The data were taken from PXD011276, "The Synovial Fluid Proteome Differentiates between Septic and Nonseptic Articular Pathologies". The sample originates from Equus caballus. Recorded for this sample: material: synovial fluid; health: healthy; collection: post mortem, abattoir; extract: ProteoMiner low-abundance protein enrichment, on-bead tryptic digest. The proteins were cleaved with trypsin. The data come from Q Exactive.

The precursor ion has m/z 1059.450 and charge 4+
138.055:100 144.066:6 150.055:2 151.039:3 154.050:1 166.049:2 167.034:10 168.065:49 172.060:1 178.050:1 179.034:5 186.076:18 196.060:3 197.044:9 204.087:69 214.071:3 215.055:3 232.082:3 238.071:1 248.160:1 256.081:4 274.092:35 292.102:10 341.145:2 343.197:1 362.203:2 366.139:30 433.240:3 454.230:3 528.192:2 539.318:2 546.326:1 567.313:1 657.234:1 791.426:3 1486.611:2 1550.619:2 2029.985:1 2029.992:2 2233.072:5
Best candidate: VKDFN[+2204.7724]C[+57.0215]TTSSVSSALANTK - 0.90
PTMs: an N-glycan of composition HexNAc4Hex5NeuAc2 on N5 and carbamidomethylation on C6; Formula: C168H276N30O93S; Calculated monoisotopic mass: 4233.7511 Da; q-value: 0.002; Taxon: Equus caballus; Stretches of unproven order: V1-D3, F4-V11, S12-A14, T18-K19
Peaks accounted for:
- 138.055: ox HexNAc fragment
- 144.066: ox HexNAc fragment
- 168.065: ox HexNAc-2H2O
- 186.076: ox HexNAc-H2O
- 204.087: ox HexNAc
- 248.160: y2
- 274.092: ox NeuAc-H2O
- 292.102: ox NeuAc
- 343.197: b3
- 362.203: y3
- 366.139: ox HexHexNAc
- 433.240: y4
- 528.192: ox Hex2HexNAc
- 546.326: y5
- 657.234: ox HexHexNAcNeuAc
- 791.426: y8
- 2029.985: Y0
- 2233.072: Y1